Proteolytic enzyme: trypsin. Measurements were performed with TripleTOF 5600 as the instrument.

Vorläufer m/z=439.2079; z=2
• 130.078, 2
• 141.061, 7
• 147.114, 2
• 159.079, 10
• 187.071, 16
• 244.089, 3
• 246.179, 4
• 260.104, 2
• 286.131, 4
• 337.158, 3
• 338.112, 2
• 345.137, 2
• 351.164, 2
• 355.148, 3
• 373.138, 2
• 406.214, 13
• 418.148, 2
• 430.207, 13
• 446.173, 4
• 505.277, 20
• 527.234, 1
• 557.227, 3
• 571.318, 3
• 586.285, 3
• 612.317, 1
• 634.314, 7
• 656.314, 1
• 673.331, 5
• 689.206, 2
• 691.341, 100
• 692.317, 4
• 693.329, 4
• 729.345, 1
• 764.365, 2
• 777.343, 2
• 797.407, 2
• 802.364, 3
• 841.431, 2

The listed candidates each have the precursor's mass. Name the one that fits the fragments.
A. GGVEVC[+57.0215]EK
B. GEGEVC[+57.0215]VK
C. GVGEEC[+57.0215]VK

Option: B; peptide: GEGEVC[+57.0215]VK.

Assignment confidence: 99%
Ion assignments:
147.114,y1
246.179,y2
406.214,y3
505.277,y4
634.314,y5
691.341,y6
187.071,b2
244.089,b3
373.138,b4
673.331,y6-H2O
802.364,y7-H2O
159.079,a2
345.137,a4
430.207,parent-H2O^2
260.104,internal VC[+57.0215]